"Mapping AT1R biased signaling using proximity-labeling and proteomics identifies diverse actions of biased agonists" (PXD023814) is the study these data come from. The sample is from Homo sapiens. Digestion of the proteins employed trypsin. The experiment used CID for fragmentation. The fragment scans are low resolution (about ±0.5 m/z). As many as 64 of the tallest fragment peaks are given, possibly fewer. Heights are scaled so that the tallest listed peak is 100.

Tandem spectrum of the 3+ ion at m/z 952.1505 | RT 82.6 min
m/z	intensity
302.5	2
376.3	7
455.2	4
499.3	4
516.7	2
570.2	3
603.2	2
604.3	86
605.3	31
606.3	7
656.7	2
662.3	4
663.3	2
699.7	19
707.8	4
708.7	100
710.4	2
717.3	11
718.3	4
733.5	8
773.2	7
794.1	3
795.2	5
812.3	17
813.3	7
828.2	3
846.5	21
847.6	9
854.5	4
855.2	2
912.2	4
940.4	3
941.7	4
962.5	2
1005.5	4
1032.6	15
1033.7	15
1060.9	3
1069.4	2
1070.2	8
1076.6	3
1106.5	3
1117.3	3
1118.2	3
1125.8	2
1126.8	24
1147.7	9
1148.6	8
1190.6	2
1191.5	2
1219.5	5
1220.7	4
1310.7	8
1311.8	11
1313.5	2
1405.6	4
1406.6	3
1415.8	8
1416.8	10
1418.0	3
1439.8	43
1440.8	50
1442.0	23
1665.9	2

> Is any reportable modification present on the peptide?
Yes, list a TMT 6/10/11-plex tag on the N-terminus and a TMT 6/10/11-plex tag on K20.

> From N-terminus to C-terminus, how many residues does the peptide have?
20 residues.

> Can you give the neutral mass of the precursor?
Computed: 2853.430 Da. Method: (m/z − 1.00728) × 3.

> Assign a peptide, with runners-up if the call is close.
[+229.1629]-GVIYALWDYEPQNDDELPMK[+229.1629], probability 99%

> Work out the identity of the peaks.
m/z 376.3: y1
m/z 499.3: b3
m/z 604.3: y3
m/z 605.3: y3 13C
m/z 699.7: y10-H2O^2+ or y10-NH3^2+
m/z 708.7: y10^2+
m/z 717.3: y4
m/z 718.3: y4 13C
m/z 733.5: b5
m/z 773.2: y11^2+
m/z 846.5: y5 or b6
m/z 854.5: y12^2+
m/z 912.2: y13^2+
m/z 1032.6: b7
m/z 1076.6: y7
m/z 1147.7: b8
m/z 1148.6: b8 13C
m/z 1190.6: y8
m/z 1310.7: b9
m/z 1415.8: y10
m/z 1439.8: b10

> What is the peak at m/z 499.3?
m/z: 499.3 | Ion: b3 | Description: the first 3 residues (GVI), charge 1+

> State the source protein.
Apoptosis-stimulating of p53 protein 2 (TP53BP2, Q13625), residues 1060 to 1079.

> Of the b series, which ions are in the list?
b3, b5, b7, b8, b9 and b10.

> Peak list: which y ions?
y1, y3, y4, y7, y8, y10, y11, y12 and y13.